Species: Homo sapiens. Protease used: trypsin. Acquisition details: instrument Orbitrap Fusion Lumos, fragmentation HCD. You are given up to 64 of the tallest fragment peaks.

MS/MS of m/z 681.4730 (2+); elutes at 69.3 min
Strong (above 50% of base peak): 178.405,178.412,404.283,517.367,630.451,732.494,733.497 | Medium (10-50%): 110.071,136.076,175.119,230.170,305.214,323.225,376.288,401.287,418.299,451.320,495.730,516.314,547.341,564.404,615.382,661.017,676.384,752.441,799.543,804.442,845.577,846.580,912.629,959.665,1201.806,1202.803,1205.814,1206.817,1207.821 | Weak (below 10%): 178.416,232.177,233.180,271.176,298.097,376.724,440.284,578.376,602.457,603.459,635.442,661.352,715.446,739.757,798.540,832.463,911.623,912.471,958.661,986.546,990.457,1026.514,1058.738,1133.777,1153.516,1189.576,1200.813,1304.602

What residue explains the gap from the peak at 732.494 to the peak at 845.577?
Subtraction gives 113.083, which matches the residue mass of leucine or isoleucine (L/I) (113.084).

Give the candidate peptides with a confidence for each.
(tmtpro)-VLLPAIK(tmtpro) (confidence 0.90); (tmtpro)-VLIPALK(tmtpro) (confidence 0.10)

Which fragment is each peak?
| m/z | ion |
|---|---|
| 305.214 | cleaved tag |
| 376.288 | a(1) |
| 404.283 | b(1) |
| 451.320 | y(1) |
| 517.367 | b(2) |
| 564.404 | y(2) |
| 602.457 | a(3) |
| 630.451 | b(3) |
| 635.442 | y(3) |
| 732.494 | y(4) |
| 798.540 | b(5) |
| 845.577 | y(5) |
| 911.623 | b(6) |
| 958.661 | y(6) |

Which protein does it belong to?
HEAT repeat-containing protein 1 (HEATR1, Q9H583), residues 1821 to 1827; the same sequence is also encoded elsewhere (other genes: 1).

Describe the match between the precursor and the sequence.
The calculated value is m/z 681.4724, and the resulting error is +0.8 ppm.

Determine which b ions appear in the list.
b1, b2, b3, b5 and b6.